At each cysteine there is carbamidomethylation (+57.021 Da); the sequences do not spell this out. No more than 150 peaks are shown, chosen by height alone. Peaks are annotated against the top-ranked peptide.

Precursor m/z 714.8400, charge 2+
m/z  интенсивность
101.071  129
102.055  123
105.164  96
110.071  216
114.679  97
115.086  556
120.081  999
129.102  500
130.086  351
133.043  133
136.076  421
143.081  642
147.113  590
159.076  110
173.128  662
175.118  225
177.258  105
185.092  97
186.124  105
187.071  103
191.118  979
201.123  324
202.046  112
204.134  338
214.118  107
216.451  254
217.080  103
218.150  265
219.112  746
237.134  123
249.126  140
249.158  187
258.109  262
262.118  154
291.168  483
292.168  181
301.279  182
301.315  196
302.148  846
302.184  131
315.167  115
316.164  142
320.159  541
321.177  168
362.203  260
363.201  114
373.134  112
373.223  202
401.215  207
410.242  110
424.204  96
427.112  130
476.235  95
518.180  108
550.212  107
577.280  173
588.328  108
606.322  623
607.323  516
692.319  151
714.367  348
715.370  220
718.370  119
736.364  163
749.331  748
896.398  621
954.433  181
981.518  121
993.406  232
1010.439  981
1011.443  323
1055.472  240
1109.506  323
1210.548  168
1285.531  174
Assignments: y1 = 147.113; y2 = 218.150; y4 = 476.235; y5 = 577.280; y6 = 692.319; y7 = 749.331; y8 = 896.398; y9 = 1010.439; y10 = 1109.506; y11 = 1210.548; b2 = 219.112; b3 = 320.159; y1-H2O = 129.102; y1-NH3 = 130.086; y2-NH3 = 201.123; y9-NH3 = 993.406; b3-H2O = 302.148; b4-H2O = 401.215; a2 = 191.118; internal-VN-CO = 186.124; internal-VN = 214.118; internal-DT = 217.080; internal-NF = 262.118; internal-TVN = 315.167; immonium E = 102.055; immonium F = 120.081; y9 iso1 = 1011.443
Interpretation: AFTVNFGDTEEAK
Confidence: 99%
Matched intensity: 51%
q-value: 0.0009
Organism: Homo sapiens
Measured neutral mass: 1427.665 Da
Residues whose order the peaks leave open: A1-F2

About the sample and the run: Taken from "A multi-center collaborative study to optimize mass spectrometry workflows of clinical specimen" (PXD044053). The sample analysed here came from Homo sapiens. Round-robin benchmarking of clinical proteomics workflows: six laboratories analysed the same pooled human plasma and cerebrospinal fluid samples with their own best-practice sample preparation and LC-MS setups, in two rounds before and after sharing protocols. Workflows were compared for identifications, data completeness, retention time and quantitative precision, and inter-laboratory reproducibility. Protein cleavage by trypsin. Fragmentation was carried out by HCD.